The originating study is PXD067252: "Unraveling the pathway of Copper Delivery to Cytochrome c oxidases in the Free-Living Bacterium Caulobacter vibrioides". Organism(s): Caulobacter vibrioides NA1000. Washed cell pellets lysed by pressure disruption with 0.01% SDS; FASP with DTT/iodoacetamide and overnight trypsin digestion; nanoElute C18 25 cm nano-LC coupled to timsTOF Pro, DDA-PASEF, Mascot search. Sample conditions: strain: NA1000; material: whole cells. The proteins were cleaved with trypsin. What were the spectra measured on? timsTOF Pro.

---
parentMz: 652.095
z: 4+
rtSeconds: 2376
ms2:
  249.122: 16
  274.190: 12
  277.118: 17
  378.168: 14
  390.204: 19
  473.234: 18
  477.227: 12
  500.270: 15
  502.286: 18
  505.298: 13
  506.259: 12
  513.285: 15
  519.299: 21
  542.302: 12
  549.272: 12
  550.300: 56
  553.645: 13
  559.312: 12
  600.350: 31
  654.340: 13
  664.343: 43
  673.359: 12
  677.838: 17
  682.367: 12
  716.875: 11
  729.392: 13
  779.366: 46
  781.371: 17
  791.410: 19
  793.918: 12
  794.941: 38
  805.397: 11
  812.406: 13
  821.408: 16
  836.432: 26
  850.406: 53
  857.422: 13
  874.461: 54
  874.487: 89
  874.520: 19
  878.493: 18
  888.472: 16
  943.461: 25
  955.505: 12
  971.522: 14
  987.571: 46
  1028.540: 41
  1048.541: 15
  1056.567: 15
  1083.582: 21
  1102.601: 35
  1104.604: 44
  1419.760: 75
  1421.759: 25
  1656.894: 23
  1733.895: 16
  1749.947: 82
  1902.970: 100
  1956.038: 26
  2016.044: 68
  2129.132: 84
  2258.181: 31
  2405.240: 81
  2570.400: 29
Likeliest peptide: VTFEILEADKRPVSAVADNFEVR 99%
Theoretical neutral mass: 2604.3548 Da | Share of listed intensity explained: 41%
Fragment matches: y17 = 1902.970 | y19 = 2129.132 | y21 = 2405.240 | y18 = 2016.044 | y4 = 550.300 | y7 = 850.406 | y6 = 779.366 | y5 = 664.343 | b19++ = 1028.540 | y20 = 2258.181 | y17-NH3++ = 943.461 | b15 = 1656.894 | FEI internal = 390.204 | b16++ = 878.493 | y19-NH3++ = 1056.567 | TFE internal = 378.168 | b18++ = 971.522 | b4 = 477.227 | y2 = 274.190